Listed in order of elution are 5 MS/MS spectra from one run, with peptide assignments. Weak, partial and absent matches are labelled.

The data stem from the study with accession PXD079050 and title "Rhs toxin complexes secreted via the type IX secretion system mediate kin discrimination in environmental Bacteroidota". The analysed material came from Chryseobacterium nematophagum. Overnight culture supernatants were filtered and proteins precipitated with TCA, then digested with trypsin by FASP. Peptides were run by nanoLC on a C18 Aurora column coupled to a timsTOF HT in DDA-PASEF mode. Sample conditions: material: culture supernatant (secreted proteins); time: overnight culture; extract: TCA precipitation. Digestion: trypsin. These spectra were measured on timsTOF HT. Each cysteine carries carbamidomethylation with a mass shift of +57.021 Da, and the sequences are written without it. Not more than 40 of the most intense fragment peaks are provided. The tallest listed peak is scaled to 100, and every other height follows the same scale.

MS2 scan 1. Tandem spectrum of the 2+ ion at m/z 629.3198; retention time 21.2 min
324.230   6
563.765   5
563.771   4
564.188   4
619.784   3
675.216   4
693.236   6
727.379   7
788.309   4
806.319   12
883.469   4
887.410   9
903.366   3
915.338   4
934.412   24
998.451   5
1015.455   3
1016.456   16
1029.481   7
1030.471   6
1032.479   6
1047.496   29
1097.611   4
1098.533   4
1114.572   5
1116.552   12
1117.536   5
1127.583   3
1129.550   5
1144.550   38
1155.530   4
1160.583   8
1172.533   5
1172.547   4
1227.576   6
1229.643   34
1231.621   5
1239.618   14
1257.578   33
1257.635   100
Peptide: not identified

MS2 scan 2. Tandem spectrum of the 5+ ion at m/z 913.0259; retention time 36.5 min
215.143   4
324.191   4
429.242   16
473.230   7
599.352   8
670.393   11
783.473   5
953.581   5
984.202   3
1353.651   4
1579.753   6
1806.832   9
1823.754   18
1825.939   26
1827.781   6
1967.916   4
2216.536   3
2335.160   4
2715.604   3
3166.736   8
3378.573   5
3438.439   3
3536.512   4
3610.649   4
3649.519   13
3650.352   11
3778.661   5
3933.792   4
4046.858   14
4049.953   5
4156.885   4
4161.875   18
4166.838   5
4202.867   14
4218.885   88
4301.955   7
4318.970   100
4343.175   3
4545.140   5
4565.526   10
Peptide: no reliable match

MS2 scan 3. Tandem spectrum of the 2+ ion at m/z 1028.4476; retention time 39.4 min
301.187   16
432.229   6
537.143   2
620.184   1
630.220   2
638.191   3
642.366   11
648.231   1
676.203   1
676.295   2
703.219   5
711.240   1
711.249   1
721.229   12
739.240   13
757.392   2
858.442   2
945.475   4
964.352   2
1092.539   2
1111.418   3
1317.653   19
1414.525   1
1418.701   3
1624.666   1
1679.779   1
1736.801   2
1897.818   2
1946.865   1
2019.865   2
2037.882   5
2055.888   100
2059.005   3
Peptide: unknown
Seems to contain ions of: ASCGCTTPQFSTDPIMPGK (2+), giving 301.19 is y3, 432.23 is y4, 642.37 is y6, 757.39 is y7, 858.44 is y8, 945.48 is y9, 1092.54 is y10, 1317.65 is y12, 1418.70 is y13, 1679.78 is y15, 1736.80 is y16

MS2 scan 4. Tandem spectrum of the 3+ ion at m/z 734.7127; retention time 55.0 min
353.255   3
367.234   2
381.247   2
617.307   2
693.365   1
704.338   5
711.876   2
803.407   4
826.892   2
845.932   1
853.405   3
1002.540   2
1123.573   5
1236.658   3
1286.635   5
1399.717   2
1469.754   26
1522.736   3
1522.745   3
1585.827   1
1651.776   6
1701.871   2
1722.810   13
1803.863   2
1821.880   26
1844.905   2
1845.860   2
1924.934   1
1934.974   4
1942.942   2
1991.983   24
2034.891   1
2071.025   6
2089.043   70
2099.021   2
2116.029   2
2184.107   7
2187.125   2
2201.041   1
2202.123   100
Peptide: not identified

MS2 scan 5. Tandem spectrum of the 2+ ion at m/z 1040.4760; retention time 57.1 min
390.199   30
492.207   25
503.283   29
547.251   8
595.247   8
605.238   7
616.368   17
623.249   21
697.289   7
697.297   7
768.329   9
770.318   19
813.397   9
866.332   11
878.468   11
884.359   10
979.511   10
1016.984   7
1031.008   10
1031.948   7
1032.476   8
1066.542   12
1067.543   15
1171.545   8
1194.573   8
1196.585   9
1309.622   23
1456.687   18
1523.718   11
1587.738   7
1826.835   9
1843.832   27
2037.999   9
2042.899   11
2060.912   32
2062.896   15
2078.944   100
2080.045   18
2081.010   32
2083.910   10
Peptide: unidentified
Seems to contain ions of: SFQEMFNESTDFIINEK (2+), giving 390.20 is y3, 492.21 is b4, 503.28 is y4, 616.37 is y5, 623.25 is b5, 770.32 is b6, 884.36 is b7, 979.51 is y8, 1066.54 is y9, 1309.62 is y11, 1456.69 is y12, 1587.74 is y13